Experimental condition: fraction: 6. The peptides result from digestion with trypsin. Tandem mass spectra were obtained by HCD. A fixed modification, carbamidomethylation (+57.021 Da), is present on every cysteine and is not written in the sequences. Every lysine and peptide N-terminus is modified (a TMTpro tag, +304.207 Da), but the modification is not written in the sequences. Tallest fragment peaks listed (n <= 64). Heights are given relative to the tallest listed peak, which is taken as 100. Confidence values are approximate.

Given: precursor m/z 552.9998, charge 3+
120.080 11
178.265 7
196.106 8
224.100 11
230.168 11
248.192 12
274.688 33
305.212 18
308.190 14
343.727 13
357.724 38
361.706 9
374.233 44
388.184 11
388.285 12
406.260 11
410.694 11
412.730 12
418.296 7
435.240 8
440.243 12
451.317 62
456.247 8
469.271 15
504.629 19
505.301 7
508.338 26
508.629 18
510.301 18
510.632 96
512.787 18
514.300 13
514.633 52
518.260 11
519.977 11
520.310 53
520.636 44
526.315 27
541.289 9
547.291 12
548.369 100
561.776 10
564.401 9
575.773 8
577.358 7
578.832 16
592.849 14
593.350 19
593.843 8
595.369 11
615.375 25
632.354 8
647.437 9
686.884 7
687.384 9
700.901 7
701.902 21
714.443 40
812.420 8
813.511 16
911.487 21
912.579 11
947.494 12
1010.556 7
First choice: LQS[Phospho]VVVVPK [fairly high]
Mods: phosphorylation on S3; Calculated monoisotopic mass: 1655.9872 Da; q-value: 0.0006; Precursor neutral mass: 1655.978 Da; Stretches of unproven order: Q2-V4
Peak identities:
120.080 11 ?
178.265 7 ?
196.106 8 ?
224.100 11 ?
230.168 11 ?
248.192 12 ?
274.688 33 y2++
305.212 18 intact tag
308.190 14 ?
343.727 13 ?
357.724 38 ?
361.706 9 ?
374.233 44 ?
388.184 11 ?
388.285 12 ?
406.260 11 ?
410.694 11 ?
412.730 12 ?
418.296 7 b1
435.240 8 ?
440.243 12 ?
451.317 62 y1
456.247 8 ?
469.271 15 ?
504.629 19 ?
505.301 7 ?
508.338 26 ?
508.629 18 ?
510.301 18 ?
510.632 96 ?
512.787 18 ?
514.300 13 ?
514.633 52 ?
518.260 11 ?
519.977 11 ?
520.310 53 ?
520.636 44 ?
526.315 27 ?
541.289 9 ?
547.291 12 ?
548.369 100 y2
561.776 10 ?
564.401 9 ?
575.773 8 ?
577.358 7 ?
578.832 16 ?
592.849 14 ?
593.350 19 ?
593.843 8 ?
595.369 11 ?
615.375 25 b3-H3PO4
632.354 8 ?
647.437 9 y3
686.884 7 ?
687.384 9 ?
700.901 7 ?
701.902 21 ?
714.443 40 b4-H3PO4
812.420 8 b4
813.511 16 b5-H3PO4
911.487 21 b5
912.579 11 b6-H3PO4
947.494 12 ?
1010.556 7 b6